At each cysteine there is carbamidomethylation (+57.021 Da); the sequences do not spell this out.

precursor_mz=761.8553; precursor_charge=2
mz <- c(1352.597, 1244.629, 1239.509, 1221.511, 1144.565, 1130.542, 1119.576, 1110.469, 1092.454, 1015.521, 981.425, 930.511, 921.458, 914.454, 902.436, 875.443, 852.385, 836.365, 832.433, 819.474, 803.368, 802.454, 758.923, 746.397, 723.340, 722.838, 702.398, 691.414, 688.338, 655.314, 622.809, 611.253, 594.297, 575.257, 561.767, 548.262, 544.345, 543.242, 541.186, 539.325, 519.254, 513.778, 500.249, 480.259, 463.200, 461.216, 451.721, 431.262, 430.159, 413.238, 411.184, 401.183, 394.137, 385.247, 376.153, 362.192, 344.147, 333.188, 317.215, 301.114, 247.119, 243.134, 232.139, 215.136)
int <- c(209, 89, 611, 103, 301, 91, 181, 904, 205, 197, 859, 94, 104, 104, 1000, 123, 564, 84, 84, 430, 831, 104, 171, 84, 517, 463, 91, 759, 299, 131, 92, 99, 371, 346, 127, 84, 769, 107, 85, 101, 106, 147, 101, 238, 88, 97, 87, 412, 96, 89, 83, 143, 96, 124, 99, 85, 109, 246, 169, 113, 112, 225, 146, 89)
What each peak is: 232.139: y2 +GR | 333.188: y3 +T | 480.259: y4 +F | 594.297: y5 +N | 723.340: y6 +E | 852.385: y7 +E | 981.425: y8 +E | 1110.469: y9 +E | 1239.509: y10 +E | 1352.597: y11 +L | 413.238: b4 | 1092.454: y9-H2O | 1221.511: y10-H2O | 611.253: y10-H2O 2+ | 385.247: a4
Candidates:
#1 GILEEEEENFTGR (confidence 0.99)
Mods: none
Elemental formula: C64H99N17O26
Precursor error: +0.9 ppm
Cleavages seen: 10 of 12
Neutral mass: 1521.696 Da

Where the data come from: Organism: Arabidopsis thaliana. Digestion of the proteins employed trypsin. The mass spectrometer was maXis.